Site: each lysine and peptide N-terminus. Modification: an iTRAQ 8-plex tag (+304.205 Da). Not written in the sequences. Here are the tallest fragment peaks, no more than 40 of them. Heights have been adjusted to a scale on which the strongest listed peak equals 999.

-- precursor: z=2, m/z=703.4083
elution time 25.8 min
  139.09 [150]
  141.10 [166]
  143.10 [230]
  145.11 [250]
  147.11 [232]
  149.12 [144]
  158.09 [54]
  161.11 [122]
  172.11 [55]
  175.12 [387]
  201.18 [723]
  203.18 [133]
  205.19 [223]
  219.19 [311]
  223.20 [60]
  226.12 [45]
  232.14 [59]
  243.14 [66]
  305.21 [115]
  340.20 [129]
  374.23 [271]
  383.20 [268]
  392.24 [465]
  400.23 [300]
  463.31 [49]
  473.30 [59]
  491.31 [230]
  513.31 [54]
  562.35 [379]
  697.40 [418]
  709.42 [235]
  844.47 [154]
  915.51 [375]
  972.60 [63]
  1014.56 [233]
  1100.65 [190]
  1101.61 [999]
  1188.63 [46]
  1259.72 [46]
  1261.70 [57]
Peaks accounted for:
175.12: y1
232.14: y2
400.23: y4
513.31: y5
697.40: y7
844.47: y8
915.51: y9
1014.56: y10
392.24: b1
491.31: b2
562.35: b3
709.42: b4
158.09: y1-NH3
383.20: y4-NH3
340.20: y7-H2O^2
473.30: b2-H2O
463.31: a2
226.12: internal-PAG
305.21: cleaved tag
Suggested sequence: SVAFPSLPAGR (firm)
Elemental formula: C57[13C]7H104N17[15N]O17
Share of listed intensity explained: 47%
Bonds covered: 8 of 10
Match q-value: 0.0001
Protein: Core histone macro-H2A (A0A3Q1GRN5)
Neutral mass: 1404.802 Da
Order not fixed by the main ion series: P5-S6, P8-A9

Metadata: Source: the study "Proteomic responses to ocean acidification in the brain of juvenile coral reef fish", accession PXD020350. Origin (species): Acanthochromis polyacanthus. Sample details: material: whole brain; time: juvenile, 5 weeks old; extract: protein, tryptic peptides, SCX fractionated; mixed channels: control and elevated CO2 (short-term, long-term, inter-generational) for sensitive and tolerant parental phenotypes. Protease for the digest: trypsin. These spectra were measured on Q Exactive HF.